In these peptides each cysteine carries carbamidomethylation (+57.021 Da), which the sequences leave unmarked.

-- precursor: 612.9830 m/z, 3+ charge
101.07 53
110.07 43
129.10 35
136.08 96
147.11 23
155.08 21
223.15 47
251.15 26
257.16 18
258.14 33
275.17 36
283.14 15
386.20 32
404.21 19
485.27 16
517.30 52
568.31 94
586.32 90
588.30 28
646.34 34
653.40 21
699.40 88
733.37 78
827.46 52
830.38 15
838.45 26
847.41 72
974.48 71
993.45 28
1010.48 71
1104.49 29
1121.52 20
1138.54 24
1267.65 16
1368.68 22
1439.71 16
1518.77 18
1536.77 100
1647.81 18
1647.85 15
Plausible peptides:
1. KVEQTIQYNSELEQK | 99%
Formula: C79H129N21O29
Share of listed intensity explained: 67%
Backbone bonds with an ion: 11 of 14
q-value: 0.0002
Observed mass: 1835.927 Da
Stretches of unproven order: K1-Q4
Identified fragments: imm. Q 101.07, y1-H2O 129.10, imm. Y 136.08, y1 147.11, y2-H2O 257.16, y2-NH3 258.14, y2 275.17, y3-H2O 386.20, y3 404.21, b4 485.27, y4 517.30, b5-H2O 568.31, b5 586.32, y5 646.34, b6 699.40, y6 733.37, b7 827.46, y7-NH3 830.38, y7 847.41, y8-NH3 993.45, y8 1010.48, y9-NH3 1121.52, y9 1138.54

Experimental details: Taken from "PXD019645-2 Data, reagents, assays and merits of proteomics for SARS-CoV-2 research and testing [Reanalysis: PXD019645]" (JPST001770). Cleavage enzyme: trypsin. Acquired on Orbitrap Fusion Lumos.